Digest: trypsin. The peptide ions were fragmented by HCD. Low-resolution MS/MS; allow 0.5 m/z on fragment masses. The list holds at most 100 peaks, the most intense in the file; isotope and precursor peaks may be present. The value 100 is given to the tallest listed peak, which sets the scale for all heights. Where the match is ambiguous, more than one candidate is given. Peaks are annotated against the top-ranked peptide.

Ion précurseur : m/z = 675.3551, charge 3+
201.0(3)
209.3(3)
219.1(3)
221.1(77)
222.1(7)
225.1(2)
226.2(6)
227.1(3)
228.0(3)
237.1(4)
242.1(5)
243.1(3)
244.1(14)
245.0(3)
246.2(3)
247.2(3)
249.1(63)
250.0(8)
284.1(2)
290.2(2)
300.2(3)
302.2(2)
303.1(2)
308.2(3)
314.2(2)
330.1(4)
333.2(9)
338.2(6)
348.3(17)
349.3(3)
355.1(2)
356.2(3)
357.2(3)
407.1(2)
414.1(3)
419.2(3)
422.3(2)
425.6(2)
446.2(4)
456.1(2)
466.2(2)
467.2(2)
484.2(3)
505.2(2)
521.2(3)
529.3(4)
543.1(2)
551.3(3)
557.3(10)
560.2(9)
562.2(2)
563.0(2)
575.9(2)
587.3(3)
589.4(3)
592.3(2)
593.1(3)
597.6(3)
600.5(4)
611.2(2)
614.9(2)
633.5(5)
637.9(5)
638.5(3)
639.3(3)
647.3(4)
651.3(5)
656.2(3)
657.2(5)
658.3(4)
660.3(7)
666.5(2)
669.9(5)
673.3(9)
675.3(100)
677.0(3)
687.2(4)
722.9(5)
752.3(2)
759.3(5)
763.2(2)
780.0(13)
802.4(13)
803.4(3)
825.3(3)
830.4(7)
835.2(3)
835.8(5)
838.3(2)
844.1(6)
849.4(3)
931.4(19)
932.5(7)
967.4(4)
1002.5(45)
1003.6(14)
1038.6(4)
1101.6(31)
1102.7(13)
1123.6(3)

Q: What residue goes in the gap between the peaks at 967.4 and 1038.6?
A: Observed 71.2, residue mass 71.0, matched to alanine (A).

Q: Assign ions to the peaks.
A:
b2: 225.1
y2: 244.1
b3: 338.2
b4: 466.2
b6: 651.3
y6: 660.3
y15++: 780.0
y8: 830.4
y9: 967.4
y10: 1038.6

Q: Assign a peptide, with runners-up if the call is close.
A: [-17.0265]-QILQNAVHVAHAVGNNMPK
Confidence: 0.99

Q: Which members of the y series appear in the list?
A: y2, y6, y8, y9, y10 and y15.

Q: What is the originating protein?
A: Probable phosphate butyryltransferase (yqiS, P54530), residues 151 to 169.

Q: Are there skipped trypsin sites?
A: No missed sites.

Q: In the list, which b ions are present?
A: b2, b3, b4 and b6.